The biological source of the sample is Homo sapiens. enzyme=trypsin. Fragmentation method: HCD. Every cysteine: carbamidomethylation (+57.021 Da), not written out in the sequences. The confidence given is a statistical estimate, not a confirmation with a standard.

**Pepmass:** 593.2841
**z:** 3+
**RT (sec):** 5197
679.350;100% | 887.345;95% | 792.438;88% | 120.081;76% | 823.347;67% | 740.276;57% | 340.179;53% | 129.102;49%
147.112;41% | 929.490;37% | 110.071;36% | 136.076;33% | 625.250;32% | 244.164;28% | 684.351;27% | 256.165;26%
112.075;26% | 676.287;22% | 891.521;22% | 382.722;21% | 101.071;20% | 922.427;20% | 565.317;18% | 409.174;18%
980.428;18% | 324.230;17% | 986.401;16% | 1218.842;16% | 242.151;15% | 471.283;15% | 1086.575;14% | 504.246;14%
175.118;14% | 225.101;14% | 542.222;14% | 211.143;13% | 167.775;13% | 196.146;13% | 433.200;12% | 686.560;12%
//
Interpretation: LQSHVNIVFDSEM(ox)DK - confident
Modifications: oxidation on M13 | Formula: C76H120N20O27S | Precursor mass error: -2.7 ppm | Matched intensity: 65% | Bond coverage: 9 of 14 | From protein: DNA-directed RNA polymerase I subunit RPA1 (POLR1A, O95602) | Measured neutral mass: 1776.830 Da | Residues the ladder does not order: L1-Q2, S3-V5, S11-E12, M13-D14
Peak annotations: 679.35 = b6; 887.35 = y7; 792.44 = b7; 120.08 = F immonium; 823.35 = y7-CH4SO; 740.28 = y6; 340.18 = b6++; 129.10 = y1-H2O; 147.11 = y1; 110.07 = H immonium; 625.25 = y5; 891.52 = b8; 101.07 = Q immonium; 565.32 = b5; 409.17 = y3; 986.40 = y8; 242.15 = b2